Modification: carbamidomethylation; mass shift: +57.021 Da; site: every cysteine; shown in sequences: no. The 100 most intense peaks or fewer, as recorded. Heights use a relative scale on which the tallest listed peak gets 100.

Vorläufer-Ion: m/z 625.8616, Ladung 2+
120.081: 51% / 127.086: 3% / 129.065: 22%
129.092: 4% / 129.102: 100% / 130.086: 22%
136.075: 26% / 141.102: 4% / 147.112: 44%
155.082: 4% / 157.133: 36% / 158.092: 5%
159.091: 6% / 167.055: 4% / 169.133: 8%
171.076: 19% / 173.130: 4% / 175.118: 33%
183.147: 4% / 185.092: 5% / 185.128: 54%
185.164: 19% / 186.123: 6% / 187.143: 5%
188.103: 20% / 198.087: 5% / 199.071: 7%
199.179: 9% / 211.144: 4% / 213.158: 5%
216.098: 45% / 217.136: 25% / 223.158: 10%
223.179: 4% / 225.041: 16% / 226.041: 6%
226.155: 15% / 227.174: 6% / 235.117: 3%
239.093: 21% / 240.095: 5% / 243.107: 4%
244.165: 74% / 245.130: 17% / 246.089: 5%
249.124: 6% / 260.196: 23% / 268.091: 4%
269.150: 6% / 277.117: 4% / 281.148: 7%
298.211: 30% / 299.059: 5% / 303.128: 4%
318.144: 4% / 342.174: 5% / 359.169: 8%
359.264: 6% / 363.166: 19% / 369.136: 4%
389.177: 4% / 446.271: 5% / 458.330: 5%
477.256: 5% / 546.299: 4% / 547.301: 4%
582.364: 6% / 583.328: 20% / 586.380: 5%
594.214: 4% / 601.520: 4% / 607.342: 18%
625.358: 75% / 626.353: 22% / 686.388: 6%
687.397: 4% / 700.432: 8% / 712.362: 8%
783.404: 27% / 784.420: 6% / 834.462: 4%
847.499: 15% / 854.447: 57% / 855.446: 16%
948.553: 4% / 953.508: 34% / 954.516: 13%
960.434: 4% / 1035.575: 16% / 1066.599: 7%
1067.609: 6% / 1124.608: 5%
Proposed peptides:
  ALLVAAEHLSAR (very strong, 99%)
Mods: none
Calculated monoisotopic mass: 1249.7143 Da
Matched intensity: 26%
Protein's organism: Mus musculus
Observed mass: 1249.709 Da
Cleavage: one end was not made by the enzyme
Order not shown by the fragments: A1-L2, L9-A11
Annotation:
a2	157.13
y1-17	158.09
y1	175.12
b2	185.13
b3	298.21
y4	446.27
y9^2	477.26
y5	583.33
y6	712.36
y7	783.40
y8	854.45
y8 13C	855.45
y9	953.51
y9 13C	954.52
y10	1066.60
y10 13C	1067.61

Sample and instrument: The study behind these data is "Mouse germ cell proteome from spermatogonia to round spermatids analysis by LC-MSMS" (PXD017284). The material is from Mus musculus. Recorded for this sample: material: male germ cells; fraction: fraction 4. The proteins were cleaved with trypsin. The spectra come from Q Exactive HF, and fragmentation was by HCD.